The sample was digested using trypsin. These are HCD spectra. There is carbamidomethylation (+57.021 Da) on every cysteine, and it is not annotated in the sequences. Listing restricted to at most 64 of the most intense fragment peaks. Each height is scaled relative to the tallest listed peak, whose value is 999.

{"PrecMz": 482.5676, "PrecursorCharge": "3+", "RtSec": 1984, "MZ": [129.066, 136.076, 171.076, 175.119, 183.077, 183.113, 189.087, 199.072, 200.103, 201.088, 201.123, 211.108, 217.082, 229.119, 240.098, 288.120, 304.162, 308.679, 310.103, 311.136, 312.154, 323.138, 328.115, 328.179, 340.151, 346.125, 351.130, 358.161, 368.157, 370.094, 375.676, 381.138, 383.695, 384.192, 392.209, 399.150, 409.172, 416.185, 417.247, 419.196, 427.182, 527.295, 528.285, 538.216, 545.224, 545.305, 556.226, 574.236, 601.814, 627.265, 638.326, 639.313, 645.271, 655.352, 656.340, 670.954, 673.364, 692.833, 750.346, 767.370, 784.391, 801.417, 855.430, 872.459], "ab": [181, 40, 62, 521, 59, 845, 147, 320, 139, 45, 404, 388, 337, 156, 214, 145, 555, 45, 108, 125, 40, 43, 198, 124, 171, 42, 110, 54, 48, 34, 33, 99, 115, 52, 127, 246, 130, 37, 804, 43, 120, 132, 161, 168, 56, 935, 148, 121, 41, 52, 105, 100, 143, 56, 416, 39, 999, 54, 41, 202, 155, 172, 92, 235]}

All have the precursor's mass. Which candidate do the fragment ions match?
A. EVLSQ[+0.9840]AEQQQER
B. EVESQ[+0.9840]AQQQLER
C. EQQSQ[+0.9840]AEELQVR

Candidate B, EVESQ[+0.9840]AQQQLER.

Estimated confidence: very strong, 99%
What each peak is:
y5+: 673.364
y4+: 545.305
y3+: 417.247
y2+: 304.162
y1+: 175.119
y5-NH3+: 656.340
a2+: 201.123
b2-H2O+: 211.108
int. ES: 217.082
int. ES-H2O: 199.072
y7+: 872.459
int. ESQ[+0.9840]-H2O: 328.115
y6+: 801.417
b3-H2O+: 340.151
b2+: 229.119
y6-NH3+: 784.391
b5-H2O+: 556.226
int. ES-CO: 189.087
int. SQ[+0.9840]A: 288.120
b6+: 645.271
int. AQ: 200.103
y4-H2O+: 527.295
y6-H2O++: 392.209
y5-H2O++: 328.179
b5+: 574.236
b4-H2O+: 427.182
y7-NH3+: 855.430
y5-H2O+: 655.352
b3+: 358.161
b6-H2O+: 627.265
int. Q[+0.9840]A: 201.088
int. ESQ[+0.9840]: 346.125